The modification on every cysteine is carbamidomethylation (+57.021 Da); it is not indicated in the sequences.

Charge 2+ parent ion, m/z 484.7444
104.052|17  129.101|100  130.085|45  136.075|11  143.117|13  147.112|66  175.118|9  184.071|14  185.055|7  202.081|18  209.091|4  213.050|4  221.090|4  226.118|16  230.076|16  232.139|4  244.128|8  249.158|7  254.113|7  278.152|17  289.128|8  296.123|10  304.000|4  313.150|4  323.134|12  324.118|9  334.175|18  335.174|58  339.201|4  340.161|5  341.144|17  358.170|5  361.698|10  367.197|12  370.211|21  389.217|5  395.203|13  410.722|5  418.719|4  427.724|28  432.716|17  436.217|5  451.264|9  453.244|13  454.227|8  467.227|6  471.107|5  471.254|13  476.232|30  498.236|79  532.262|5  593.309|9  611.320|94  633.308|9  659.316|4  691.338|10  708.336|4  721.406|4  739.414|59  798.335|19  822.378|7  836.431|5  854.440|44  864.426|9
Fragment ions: 104.052 [imm M]; 129.101 [y1-H2O]; 130.085 [y1-NH3]; 136.075 [imm Y]; 147.112 [y1]; 202.081 [a2]; 213.050 [b2-NH3]; 221.090 [internal-YG]; 230.076 [b2]; 244.128 [internal-DK]; 278.152 [y2]; 334.175 [internal-LYG]; 335.174 [y3]; 340.161 [b3-H2O]; 341.144 [b3-NH3]; 358.170 [b3]; 361.698 [y6-NH3^2+]; 370.211 [y6^2+]; 418.719 [y7-H2O^2+]; 427.724 [y7^2+]; 453.244 [b4-H2O]; 454.227 [b4-NH3]; 471.254 [b4]; 476.232 [prec-NH3^2+]; 498.236 [y4]; 611.320 [y5]; 691.338 [b6]; 739.414 [y6]; 822.378 [b7]; 836.431 [y7-H2O]; 854.440 [y7]
Suggested sequence: NDKLYGMK
Estimated probability: 0.99
Could also be: nothing close
Mods: none
Monoisotopic mass: 967.4797 Da
Bonds covered: 7 of 7
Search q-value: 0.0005
Source protein: DNA-directed RNA polymerase subunit beta' (rpoC, A5FIJ4)
Taxon: Flavobacterium johnsoniae
Neutral mass: 967.474 Da
Termini: one end was not made by the enzyme
Residues whose order the peaks leave open: none

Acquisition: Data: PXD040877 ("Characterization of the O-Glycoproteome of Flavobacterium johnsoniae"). This sample is of Flavobacterium johnsoniae UW101 origin. The study characterises the O-glycoproteome of the gliding Bacteroidota bacterium Flavobacterium johnsoniae, identifying glycosylation sites and the major glycan structure. Cells were fractionated into membrane (cell envelope), soluble and culture fluid fractions. Each fraction was separated by SDS-PAGE into 12 bands and analysed. Enzyme used for proteolysis: trypsin. These spectra were measured on Orbitrap Fusion Lumos.